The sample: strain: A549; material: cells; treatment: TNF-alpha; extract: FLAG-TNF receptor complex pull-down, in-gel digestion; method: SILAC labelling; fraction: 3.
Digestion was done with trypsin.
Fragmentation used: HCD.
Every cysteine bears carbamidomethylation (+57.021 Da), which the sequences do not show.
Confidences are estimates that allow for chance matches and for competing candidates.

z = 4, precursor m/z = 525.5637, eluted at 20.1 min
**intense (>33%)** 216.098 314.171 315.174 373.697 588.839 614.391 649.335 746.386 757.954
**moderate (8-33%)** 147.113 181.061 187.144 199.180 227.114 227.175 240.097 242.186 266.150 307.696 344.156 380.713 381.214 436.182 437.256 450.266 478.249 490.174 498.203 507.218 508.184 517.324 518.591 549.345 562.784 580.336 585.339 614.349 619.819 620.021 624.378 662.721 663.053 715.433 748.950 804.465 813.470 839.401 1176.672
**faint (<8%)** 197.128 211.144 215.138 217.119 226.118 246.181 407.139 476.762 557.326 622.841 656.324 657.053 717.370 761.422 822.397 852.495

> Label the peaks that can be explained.
- 147.113: y1+
- 246.181: y2+
- 614.391: y6+
- 307.696: y6++
- 715.433: y7+
- 852.495: y8+
- 1176.672: y11+
- 588.839: y11++
- 757.954: y14++
- 620.021: y17+++
- 662.721: y18+++
- 242.186: b2+
- 585.339: b5+
- 624.378: b11++
- 748.950: y14-H2O++
- 813.470: y15-NH3++
- 344.156: int(SQQ)
- 663.053: y18+++ isotope

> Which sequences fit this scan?
LKSQQPLKPQVHTPVATVK - 99%

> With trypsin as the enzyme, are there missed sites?
Total missed: 1 (after K2).

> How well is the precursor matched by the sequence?
The mass error is -0.3 ppm, as the calculated m/z is 525.5638.